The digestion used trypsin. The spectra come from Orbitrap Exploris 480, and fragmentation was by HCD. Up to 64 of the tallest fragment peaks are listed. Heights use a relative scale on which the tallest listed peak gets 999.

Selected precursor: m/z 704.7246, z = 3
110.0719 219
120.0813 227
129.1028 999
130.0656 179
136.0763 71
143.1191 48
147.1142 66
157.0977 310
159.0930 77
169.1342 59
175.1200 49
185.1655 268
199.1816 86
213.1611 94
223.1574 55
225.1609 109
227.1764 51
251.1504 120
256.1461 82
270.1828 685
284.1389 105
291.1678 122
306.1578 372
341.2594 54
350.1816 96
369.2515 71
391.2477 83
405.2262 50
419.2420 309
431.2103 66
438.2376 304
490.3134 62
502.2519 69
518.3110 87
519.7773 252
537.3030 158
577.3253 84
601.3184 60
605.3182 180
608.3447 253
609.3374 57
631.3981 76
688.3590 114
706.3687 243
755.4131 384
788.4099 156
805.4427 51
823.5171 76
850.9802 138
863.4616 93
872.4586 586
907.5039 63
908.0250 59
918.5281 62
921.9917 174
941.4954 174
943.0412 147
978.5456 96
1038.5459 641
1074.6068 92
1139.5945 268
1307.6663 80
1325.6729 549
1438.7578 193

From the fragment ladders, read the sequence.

Precursor at m/z 704.7246 and 3+, hence neutral mass 2111.152 Da.

Stepping through the y ions from the C-terminus, beginning from water plus a proton (19.018):
y1 147.1142: +128.0964 = K
y3 291.1678: +144.0536 = a gap, perhaps G + S
y4 438.2376: +147.0698 = F
y5 537.3030: +99.0654 = V
y6 608.3447: +71.0417 = A
y7 755.4131: +147.0684 = F
y8 941.4954: +186.0823 = W
y9 1038.5459: +97.0505 = P
y10 1139.5945: +101.0486 = T
y11 1325.6729: +186.0784 = W
y12 1438.7578: +113.0849 = L/I
From the last y ion up to MH+: 673.40 = a stretch of undetermined residues

In the b series, reading runs from the N-terminus and begins at a proton (1.007):
b 157.0977: +156.0904 = a gap, perhaps R, or G + V
b 270.1828: +113.0851 = L/I
b 369.2515: +99.0687 = V
b 1074.6068: +705.3553 = a stretch of undetermined residues

b 369.2515 plus y 1438.7578 differs from the neutral mass plus two protons by 305.16 = a stretch of undetermined residues

Reading, N- to C-terminus: [gap 156.0904]LV[gap 305.16]LWTPWFAVF[gap 144.0536]K (unresolved stretches are given as masses). L stands for leucine or isoleucine, which have the same mass.

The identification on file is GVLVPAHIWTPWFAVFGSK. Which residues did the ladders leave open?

GV weighs 156.090, for the gap of 156.0904.
PAH weighs 305.149, for the gap of 305.16.
GS weighs 144.053, for the gap of 144.0536.
Total: 2111.136 Da calculated, 2111.152 Da from the precursor.

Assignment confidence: secure, 99%
Peak labels:
129.1028	a2
270.1828	b3
1038.5459	y9
872.4586	y15 2+
1325.6729	y11
755.4131	y7
306.1578	internal-PAH
157.0977	b2
419.2420	internal-PAHI
438.2376	y4
185.1655	internal-VL-CO
1139.5945	y10
608.3447	y6
519.7773	y9 2+
706.3687	internal-PAHIWT
120.0813	F immonium
110.0719	H immonium
1438.7578	y12
605.3182	internal-PAHIW
921.9917	y16 2+
941.4954	y8
537.3030	y5
788.4099	y13 2+
291.1678	y3
251.1504	internal-HI
284.1389	internal-PW
213.1611	internal-VL
863.4616	y15-H2O 2+
1074.6068	b10
256.1461	internal-PW-CO
1307.6663	y11-H2O
159.0930	W immonium
369.2515	b4
431.2103	internal-PWF
147.1142	y1
601.3184	internal-PWFAV
223.1574	internal-HI-CO
341.2594	a4
405.2262	internal-VPAH